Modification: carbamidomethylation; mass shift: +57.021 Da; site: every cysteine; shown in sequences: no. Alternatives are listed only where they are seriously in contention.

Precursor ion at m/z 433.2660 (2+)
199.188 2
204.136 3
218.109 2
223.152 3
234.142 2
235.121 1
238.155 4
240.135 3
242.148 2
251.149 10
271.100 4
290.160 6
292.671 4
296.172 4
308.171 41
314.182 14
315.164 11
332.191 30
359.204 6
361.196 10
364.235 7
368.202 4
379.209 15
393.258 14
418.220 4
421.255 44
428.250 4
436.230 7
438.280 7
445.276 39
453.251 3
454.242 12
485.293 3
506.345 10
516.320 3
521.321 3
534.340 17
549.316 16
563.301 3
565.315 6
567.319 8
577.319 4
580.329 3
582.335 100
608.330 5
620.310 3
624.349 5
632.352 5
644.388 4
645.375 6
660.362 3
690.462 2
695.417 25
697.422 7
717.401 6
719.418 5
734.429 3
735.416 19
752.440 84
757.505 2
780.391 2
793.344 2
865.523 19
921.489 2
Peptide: LGLHLQGK (prob. 99%)
Elemental formula: C39H68N12O10
Matched intensity: 75%
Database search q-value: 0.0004
Protein match: WD repeat-containing protein 18 (Wdr18, Q4VBE8)
Location: 361-368
Species: Mus musculus
Peptide ends: one end was not made by the enzyme
Order not fixed by the main ion series: none
Interpreted peaks:
199.188 2 unknown
204.136 3 y2
218.109 2 unknown
223.152 3 unknown
234.142 2 unknown
235.121 1 unknown
238.155 4 unknown
240.135 3 unknown
242.148 2 internal LQ
251.149 10 internal LH
271.100 4 unknown
290.160 6 unknown
292.671 4 unknown
296.172 4 unknown
308.171 41 internal GLH
314.182 14 y3-H2O
315.164 11 y3-NH3
332.191 30 y3
359.204 6 unknown
361.196 10 unknown
364.235 7 internal LHL
368.202 4 unknown
379.209 15 internal HLQ
393.258 14 a4
418.220 4 unknown
421.255 44 b4
428.250 4 y4-NH3
436.230 7 internal HLQG
438.280 7 unknown
445.276 39 y4
453.251 3 unknown
454.242 12 unknown
485.293 3 unknown
506.345 10 a5
516.320 3 unknown
521.321 3 unknown
534.340 17 b5
549.316 16 unknown
563.301 3 unknown
565.315 6 unknown
567.319 8 unknown
577.319 4 unknown
580.329 3 unknown
582.335 100 y5
608.330 5 unknown
620.310 3 unknown
624.349 5 unknown
632.352 5 unknown
644.388 4 b6-H2O
645.375 6 b6-NH3
660.362 3 unknown
690.462 2 unknown
695.417 25 y6
697.422 7 unknown
717.401 6 unknown
719.418 5 b7
734.429 3 unknown
735.416 19 y7-NH3
752.440 84 y7
757.505 2 unknown
780.391 2 unknown
793.344 2 unknown
865.523 19 precursor
921.489 2 unknown

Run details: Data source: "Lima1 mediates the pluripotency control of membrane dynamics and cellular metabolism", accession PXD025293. The sample under study is from Mus musculus. Recorded for this sample: treatment: proximity-dependent biotinylation of Lima1 interactors; extract: anti-biotin antibody enrichment of biotinylated peptides. Proteolysis: trypsin. Spectra were acquired on timsTOF Pro. Multiply charged fragments may be listed at their singly charged m/z, since the data were charge-deconvoluted.